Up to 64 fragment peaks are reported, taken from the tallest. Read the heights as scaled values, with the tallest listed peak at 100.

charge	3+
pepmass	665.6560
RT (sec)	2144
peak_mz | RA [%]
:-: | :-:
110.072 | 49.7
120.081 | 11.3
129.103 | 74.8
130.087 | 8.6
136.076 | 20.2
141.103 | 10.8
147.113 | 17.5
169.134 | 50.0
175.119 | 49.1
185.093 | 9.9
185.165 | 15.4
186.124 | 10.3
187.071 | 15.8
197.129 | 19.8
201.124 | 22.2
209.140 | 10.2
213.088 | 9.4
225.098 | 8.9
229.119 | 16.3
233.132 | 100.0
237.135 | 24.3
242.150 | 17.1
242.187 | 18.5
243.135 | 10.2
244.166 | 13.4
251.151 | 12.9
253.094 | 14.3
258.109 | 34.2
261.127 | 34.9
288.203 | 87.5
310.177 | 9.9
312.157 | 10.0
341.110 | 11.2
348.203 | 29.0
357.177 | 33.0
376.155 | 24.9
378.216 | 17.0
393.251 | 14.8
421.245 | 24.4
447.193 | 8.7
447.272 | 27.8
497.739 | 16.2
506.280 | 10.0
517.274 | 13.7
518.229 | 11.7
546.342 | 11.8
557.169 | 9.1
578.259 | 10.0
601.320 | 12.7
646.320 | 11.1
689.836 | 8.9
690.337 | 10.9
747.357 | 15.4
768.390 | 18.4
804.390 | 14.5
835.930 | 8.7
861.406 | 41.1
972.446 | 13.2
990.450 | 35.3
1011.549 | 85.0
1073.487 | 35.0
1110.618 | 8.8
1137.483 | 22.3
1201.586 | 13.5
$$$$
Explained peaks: {"y1": 175.12, "b2-64": 197.13, "a2": 233.13, "internal AAV": 242.15, "internal DAA": 258.11, "b2": 261.13, "y2": 288.20, "b3-64": 312.16, "internal DAAV": 357.18, "b3": 376.16, "b4": 447.19, "y4": 517.27, "b5": 518.23, "y5": 646.32, "y12(2+)": 689.84, "y12(2+) isotope": 690.34, "y6": 747.36, "y7": 804.39, "y8": 861.41, "y9-18": 972.45, "y9": 990.45, "y10-64": 1073.49, "y10": 1137.48, "y11-64": 1201.59}
Putative peptide: M[+15.9949]LDAAVIKM[+15.9949]EGGTENDLR
Match probability: 0.99
Runners-up: nothing close
Precursor error: +0.6 ppm | Backbone bonds with an ion: 14 of 17 | Taxon: Homo sapiens | Measured neutral mass: 1993.946 Da

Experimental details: Sample details: material: SDS-PAGE gel band of immunoprecipitate; treatment: immunoprecipitation with monoclonal antibody; extract: antibody pull-down, in-gel digest. Cleaved with trypsin. Fragmentation type: HCD.